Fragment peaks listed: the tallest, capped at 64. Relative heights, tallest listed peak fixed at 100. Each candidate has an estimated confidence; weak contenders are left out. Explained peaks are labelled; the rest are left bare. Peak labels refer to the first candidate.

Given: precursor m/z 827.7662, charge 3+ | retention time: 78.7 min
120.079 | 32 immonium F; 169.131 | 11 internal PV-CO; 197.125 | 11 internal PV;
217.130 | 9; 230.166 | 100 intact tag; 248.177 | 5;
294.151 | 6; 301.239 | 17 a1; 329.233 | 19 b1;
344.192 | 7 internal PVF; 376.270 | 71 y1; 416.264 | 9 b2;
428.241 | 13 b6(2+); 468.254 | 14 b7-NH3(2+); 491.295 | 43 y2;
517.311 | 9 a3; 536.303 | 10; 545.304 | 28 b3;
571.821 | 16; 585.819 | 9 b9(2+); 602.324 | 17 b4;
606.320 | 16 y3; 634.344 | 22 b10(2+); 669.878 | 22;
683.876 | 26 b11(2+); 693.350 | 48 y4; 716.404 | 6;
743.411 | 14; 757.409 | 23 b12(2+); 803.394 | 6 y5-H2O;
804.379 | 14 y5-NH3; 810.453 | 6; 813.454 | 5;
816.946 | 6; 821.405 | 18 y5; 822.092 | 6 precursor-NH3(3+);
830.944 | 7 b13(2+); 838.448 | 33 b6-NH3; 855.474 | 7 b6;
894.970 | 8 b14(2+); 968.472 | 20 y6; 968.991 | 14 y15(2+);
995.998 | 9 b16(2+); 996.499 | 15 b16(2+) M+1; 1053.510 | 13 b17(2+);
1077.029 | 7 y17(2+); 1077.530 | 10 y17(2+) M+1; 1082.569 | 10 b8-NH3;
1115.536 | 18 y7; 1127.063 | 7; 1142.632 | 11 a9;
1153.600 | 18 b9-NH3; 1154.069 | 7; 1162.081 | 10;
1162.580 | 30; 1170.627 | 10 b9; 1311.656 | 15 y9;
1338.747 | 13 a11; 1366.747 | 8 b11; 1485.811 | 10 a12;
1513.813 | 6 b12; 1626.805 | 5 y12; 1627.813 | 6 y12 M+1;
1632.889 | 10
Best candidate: [TMT6plex]-VSEGPRPFAPVFFQSDDK[TMT6plex] (confidence 0.99)
PTMs: a TMT 6/10/11-plex tag on the N-terminus and a TMT 6/10/11-plex tag on K18 | Formula: C109[13C]8H175N25[15N]2O32 | Calculated mass: 2480.3106 Da | Mass error: -13.6 ppm | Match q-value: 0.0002 | Protein match: Microtubule-associated protein 2 (Map2, P20357) | Protein positions: 332-349 | Protein's organism: Mus musculus

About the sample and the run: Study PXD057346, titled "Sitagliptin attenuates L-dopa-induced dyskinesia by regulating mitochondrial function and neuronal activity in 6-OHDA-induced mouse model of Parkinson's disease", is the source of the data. Sample from Mus musculus. Protease used: trypsin. Which instrument and fragmentation? Orbitrap Exploris 240 and HCD.